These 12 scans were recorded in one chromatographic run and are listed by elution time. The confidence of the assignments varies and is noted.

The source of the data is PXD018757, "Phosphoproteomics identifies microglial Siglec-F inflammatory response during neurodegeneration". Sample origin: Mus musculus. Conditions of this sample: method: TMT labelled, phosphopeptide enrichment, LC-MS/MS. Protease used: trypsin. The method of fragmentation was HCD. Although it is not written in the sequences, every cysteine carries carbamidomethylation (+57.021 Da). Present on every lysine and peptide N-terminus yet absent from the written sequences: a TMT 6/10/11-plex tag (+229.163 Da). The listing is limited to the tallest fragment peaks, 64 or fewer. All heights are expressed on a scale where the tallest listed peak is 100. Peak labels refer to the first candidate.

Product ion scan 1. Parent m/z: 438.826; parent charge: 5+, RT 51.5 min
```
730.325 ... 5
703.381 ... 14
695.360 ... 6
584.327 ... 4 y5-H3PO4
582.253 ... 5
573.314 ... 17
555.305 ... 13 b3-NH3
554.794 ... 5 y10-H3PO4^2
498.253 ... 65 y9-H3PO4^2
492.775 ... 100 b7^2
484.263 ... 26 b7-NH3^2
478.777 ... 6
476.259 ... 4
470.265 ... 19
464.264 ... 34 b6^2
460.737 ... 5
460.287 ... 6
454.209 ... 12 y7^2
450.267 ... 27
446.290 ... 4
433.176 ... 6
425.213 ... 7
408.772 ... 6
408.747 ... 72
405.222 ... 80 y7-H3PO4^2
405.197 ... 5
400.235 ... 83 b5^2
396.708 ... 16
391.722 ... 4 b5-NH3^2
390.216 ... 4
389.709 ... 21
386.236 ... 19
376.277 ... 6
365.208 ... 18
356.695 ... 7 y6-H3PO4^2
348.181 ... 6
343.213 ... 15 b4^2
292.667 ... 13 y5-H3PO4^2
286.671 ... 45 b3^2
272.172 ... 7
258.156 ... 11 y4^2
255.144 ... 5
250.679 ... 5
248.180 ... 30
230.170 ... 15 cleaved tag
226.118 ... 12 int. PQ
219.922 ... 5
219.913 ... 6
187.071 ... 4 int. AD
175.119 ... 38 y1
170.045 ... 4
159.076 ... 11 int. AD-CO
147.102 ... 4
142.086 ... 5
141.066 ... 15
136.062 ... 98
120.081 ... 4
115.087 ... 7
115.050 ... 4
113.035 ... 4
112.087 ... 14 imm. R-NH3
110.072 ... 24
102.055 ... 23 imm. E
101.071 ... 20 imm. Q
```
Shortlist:
1. RADLNQGIGEPQS(ph)PSRR - 80%
2. RADLNQGIGEPQSPS(ph)RR - 15%
Species: Mus musculus

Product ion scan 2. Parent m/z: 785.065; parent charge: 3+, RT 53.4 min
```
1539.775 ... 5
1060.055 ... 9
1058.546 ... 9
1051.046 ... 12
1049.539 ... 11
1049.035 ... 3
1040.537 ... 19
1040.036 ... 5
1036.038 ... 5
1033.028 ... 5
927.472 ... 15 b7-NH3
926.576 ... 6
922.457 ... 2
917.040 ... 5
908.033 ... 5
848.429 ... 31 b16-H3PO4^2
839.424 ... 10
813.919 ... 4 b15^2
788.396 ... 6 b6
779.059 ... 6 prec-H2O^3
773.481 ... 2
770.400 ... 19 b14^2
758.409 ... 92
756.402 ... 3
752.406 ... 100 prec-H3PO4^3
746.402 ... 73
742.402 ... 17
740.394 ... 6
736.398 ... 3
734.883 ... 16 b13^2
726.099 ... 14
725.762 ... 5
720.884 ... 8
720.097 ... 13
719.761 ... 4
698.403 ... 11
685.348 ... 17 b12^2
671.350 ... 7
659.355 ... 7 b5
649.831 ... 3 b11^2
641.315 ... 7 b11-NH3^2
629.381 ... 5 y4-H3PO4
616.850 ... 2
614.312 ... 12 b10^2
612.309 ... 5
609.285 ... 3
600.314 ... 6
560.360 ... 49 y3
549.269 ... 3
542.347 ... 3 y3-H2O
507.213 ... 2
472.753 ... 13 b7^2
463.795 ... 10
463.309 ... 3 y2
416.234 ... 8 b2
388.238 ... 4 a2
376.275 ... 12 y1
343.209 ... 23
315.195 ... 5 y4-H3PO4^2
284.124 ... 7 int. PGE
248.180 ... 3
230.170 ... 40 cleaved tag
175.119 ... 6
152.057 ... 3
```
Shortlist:
1. GEATAERPGEAAVASS(ph)PSK - 99%
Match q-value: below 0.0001
Species: Mus musculus

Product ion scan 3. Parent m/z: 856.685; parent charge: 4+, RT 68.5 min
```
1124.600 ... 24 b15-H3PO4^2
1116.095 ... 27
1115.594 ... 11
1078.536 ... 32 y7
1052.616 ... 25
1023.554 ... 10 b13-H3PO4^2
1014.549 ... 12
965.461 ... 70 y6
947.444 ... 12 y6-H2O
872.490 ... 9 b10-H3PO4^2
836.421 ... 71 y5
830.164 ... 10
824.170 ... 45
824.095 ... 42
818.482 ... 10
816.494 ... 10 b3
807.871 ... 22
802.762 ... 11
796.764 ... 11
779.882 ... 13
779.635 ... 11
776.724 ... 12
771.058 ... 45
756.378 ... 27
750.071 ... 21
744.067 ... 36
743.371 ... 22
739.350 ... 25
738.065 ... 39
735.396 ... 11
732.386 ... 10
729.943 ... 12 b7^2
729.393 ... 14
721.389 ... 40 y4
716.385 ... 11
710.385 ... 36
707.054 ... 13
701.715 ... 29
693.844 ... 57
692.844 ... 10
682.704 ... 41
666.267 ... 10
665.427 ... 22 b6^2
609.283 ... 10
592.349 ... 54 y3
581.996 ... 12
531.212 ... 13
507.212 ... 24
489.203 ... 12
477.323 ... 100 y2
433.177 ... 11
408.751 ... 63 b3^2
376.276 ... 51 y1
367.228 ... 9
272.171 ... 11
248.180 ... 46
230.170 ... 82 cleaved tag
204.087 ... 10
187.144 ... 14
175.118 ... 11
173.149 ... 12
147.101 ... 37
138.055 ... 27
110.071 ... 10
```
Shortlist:
1. KNDGVKESS(ph)ESTNTTIEDEDTK - 40%
2. KNDGVKES(ph)SESTNTTIEDEDTK - 40%
3. KNDGVKESSES(ph)TNTTIEDEDTK - 10%
4. KNDGVKESSEST(ph)NTTIEDEDTK - 5%
Species: Mus musculus

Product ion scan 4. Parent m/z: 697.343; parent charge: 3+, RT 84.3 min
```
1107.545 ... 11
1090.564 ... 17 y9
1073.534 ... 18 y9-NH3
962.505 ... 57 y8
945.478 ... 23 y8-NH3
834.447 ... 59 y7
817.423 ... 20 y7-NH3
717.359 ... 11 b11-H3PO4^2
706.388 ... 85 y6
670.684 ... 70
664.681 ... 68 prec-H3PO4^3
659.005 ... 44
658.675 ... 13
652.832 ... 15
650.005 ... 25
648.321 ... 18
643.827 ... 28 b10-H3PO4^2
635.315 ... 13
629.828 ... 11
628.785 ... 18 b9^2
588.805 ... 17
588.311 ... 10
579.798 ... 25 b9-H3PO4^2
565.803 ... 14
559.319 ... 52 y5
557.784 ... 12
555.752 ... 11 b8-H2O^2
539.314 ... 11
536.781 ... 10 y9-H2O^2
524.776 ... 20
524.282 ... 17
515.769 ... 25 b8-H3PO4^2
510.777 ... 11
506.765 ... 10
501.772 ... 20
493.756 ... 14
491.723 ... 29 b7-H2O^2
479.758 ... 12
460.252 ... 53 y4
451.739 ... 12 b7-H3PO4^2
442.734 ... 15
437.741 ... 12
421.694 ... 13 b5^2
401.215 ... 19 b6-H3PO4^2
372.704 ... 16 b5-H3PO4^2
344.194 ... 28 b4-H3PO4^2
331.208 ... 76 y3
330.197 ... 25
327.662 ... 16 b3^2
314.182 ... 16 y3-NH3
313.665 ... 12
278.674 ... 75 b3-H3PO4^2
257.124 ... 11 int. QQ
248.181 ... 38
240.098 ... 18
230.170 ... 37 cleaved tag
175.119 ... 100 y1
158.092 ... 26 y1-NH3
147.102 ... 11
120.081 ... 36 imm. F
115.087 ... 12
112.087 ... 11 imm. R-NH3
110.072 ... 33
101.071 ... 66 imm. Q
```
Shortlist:
1. RTS(ph)MGGTQQQFVEGVR - 80%
2. RT(ph)SMGGTQQQFVEGVR - 15%
Species: Mus musculus

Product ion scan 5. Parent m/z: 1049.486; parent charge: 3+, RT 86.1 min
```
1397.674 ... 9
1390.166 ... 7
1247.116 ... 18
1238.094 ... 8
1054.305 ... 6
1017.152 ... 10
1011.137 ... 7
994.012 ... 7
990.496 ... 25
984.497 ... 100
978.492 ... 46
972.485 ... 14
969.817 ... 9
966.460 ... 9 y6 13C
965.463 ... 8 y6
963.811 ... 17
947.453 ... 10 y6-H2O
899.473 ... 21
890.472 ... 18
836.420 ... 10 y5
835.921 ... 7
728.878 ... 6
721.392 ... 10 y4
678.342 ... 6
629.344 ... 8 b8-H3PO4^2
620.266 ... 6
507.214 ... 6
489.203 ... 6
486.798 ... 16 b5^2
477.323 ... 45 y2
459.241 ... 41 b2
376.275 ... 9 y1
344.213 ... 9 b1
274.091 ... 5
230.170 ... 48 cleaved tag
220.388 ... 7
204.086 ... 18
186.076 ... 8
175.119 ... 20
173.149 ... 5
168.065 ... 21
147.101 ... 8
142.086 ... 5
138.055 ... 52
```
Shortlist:
1. NDGVKES(ph)SES(ph)TNTTIEDEDTK - 15%
2. NDGVKESS(ph)ES(ph)TNTTIEDEDTK - 15%
3. NDGVKESS(ph)ESTNT(ph)TIEDEDTK - 10%
4. NDGVKES(ph)SESTNT(ph)TIEDEDTK - 10%

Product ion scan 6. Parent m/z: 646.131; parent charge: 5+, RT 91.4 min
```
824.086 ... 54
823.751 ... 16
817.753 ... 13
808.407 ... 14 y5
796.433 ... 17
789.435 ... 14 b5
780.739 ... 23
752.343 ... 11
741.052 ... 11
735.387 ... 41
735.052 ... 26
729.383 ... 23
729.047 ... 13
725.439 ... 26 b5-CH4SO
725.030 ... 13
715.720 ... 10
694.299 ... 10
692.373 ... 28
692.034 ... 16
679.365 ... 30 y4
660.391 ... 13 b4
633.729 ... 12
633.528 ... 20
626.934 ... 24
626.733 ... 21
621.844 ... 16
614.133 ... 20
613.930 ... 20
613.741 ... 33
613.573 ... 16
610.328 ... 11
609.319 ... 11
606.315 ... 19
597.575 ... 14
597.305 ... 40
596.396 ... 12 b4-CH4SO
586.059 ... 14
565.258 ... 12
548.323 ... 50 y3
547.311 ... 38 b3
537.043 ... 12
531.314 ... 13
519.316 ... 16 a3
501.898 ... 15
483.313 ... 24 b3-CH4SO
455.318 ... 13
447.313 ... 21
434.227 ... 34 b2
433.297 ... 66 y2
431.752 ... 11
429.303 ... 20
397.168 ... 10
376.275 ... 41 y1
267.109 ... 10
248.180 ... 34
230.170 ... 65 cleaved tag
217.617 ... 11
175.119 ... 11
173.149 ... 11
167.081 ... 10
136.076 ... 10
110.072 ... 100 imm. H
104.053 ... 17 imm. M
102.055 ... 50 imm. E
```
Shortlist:
1. GM(ox)IIEHEGDRPAS(ph)KTEIEMDGK - 50%
2. GM(ox)IIEHEGDRPASKT(ph)EIEMDGK - 40%

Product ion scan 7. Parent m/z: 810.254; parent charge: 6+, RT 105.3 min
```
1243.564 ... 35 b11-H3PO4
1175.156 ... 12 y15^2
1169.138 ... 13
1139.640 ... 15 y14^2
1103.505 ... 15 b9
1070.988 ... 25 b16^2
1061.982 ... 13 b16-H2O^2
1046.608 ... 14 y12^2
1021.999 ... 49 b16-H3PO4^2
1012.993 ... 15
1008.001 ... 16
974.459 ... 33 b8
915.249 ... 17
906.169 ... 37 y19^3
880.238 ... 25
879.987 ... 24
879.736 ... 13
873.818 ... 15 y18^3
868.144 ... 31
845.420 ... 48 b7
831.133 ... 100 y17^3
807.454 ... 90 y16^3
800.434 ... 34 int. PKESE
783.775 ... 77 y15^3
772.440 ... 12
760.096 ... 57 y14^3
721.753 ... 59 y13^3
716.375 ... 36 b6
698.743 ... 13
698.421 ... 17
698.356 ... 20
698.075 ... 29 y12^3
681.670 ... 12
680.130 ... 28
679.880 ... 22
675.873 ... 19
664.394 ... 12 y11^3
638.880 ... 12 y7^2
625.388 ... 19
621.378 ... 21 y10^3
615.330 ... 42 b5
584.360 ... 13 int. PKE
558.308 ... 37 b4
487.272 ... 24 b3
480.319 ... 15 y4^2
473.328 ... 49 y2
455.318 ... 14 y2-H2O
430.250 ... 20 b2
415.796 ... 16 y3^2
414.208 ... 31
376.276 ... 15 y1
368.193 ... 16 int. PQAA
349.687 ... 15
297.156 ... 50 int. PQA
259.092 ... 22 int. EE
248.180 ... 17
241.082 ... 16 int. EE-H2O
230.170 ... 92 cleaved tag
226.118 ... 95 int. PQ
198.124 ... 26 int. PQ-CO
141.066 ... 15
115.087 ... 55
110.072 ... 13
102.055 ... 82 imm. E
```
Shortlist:
1. AEGAGTEEEGT(ph)PKESEPQAAADATEVKESTEEKPK - 90%
2. AEGAGTEEEGTPKES(ph)EPQAAADATEVKESTEEKPK - 5%
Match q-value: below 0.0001
Species: Mus musculus

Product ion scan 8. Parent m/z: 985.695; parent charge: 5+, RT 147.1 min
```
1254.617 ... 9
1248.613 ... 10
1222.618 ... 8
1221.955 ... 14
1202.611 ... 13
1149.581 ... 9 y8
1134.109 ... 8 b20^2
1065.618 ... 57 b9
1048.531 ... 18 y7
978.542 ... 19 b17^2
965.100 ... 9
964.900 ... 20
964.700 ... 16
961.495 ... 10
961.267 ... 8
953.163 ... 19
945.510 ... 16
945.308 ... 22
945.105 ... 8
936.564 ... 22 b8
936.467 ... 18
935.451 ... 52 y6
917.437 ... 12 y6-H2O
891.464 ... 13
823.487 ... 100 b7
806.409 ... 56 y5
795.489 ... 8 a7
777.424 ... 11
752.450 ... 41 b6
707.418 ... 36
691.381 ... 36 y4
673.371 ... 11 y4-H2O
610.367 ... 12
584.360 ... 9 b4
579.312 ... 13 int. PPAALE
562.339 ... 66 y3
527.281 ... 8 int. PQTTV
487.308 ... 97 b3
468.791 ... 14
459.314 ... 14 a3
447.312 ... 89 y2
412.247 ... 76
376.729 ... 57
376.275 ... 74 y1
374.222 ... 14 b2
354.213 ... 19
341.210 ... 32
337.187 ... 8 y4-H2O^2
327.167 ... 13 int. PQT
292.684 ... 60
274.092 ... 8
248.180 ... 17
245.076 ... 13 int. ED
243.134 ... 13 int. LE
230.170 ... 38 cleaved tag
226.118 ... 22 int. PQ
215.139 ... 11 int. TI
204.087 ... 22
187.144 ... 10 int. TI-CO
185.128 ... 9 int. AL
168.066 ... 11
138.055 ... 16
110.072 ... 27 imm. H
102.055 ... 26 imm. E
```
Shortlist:
1. GSLPPAALEPQTTVIHNPVDGIKES(ph)SDS(ph)TNTTIEDEDAK - 10%
2. GSLPPAALEPQTTVIHNPVDGIKES(ph)S(ph)DSTNTTIEDEDAK - 10%
3. GSLPPAALEPQTTVIHNPVDGIKESS(ph)DS(ph)TNTTIEDEDAK - 10%
4. GSLPPAALEPQTTVIHNPVDGIKESS(ph)DST(ph)NTTIEDEDAK - 5%

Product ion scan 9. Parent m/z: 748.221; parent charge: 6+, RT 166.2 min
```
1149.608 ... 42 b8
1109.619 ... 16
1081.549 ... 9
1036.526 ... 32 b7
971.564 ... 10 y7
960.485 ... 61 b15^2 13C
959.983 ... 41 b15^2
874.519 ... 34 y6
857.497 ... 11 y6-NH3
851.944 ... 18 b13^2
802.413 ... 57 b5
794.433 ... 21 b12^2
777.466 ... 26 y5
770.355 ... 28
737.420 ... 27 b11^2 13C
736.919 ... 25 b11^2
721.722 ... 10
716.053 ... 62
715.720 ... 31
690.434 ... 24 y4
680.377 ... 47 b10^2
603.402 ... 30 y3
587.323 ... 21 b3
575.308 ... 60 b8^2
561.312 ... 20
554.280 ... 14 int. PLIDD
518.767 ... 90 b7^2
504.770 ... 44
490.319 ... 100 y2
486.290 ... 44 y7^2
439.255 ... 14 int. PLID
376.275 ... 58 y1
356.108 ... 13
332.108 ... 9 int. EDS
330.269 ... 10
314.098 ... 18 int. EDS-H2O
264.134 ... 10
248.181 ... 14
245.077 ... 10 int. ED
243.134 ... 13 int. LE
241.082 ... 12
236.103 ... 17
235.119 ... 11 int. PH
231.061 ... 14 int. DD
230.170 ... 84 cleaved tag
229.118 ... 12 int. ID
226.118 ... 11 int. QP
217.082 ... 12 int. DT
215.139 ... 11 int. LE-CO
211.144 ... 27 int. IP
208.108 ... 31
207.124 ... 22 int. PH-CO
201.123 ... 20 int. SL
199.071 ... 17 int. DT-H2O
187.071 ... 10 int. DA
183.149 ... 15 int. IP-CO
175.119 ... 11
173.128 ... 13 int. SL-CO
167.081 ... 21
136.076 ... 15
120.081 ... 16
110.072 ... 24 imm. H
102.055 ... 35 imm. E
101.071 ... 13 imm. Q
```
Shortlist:
1. IEDSQPHIPLIDDTDLEEDAALKQNSS(ph)PPSSLNK - 75%
2. IEDSQPHIPLIDDTDLEEDAALKQNS(ph)SPPSSLNK - 15%
Species: Mus musculus

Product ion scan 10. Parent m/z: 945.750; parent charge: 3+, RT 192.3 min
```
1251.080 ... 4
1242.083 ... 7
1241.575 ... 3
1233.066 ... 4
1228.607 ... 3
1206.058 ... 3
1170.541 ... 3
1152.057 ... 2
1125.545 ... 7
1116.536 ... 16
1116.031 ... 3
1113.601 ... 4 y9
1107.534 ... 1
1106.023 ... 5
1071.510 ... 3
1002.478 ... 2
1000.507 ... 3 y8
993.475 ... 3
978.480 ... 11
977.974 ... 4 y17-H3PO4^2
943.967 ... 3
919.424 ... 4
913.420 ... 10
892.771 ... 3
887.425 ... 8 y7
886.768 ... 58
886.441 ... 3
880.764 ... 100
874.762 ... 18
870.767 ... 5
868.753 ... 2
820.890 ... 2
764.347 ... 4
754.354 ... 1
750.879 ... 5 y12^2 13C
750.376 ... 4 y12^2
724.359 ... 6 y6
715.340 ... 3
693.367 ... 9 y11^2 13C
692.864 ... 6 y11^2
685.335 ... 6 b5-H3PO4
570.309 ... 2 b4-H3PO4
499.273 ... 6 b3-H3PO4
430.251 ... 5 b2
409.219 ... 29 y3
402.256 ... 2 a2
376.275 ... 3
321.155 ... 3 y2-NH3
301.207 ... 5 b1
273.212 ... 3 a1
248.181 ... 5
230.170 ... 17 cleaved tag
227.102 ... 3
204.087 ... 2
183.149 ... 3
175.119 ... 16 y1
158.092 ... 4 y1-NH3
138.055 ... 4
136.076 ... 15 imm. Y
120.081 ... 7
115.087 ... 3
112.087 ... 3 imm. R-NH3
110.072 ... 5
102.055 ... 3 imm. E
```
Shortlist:
1. AES(ph)ADS(ph)LGSEDRDLLYSIDAYR - 60%
2. AES(ph)ADSLGS(ph)EDRDLLYSIDAYR - 35%
Species: Mus musculus

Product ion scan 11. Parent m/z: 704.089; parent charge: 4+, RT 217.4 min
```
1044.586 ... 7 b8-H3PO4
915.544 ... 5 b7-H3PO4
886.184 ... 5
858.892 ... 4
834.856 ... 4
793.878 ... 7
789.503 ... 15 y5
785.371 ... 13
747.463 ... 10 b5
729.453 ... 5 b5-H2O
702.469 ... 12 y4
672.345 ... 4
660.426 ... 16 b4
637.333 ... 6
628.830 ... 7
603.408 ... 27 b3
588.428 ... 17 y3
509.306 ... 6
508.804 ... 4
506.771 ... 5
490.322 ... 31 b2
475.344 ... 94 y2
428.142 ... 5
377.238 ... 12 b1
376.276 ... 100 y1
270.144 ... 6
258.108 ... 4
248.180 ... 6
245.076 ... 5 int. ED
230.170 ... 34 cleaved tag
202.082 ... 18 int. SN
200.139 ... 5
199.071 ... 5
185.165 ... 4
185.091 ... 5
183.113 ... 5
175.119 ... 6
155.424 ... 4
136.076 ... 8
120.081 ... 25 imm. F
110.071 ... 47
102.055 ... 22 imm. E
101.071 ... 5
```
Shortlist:
1. FIIGSVS(ph)EDNS(ph)EDEISNLVK - 90%
2. FIIGS(ph)VSEDNS(ph)EDEISNLVK - 10%
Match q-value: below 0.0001
Species: Mus musculus

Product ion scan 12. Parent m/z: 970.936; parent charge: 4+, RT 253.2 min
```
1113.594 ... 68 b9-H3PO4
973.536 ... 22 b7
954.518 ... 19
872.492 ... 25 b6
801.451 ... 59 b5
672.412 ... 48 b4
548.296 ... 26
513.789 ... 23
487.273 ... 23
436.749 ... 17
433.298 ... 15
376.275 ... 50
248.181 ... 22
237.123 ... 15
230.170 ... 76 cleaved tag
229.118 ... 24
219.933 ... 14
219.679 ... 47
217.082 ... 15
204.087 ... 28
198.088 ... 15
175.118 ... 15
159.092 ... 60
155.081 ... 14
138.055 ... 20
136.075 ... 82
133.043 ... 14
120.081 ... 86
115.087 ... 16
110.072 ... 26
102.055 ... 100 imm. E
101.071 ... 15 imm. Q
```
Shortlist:
1. LTVEEATAS(ph)VSEGGGLQGISMKDSDEEDEEDD - 30%
2. LTVEEATASVSEGGGLQGIS(ph)MKDSDEEDEEDD - 10%
3. LTVEEATASVSEGGGLQGISMKDS(ph)DEEDEEDD - 10%
4. LTVEEATASVS(ph)EGGGLQGISMKDSDEEDEEDD - 10%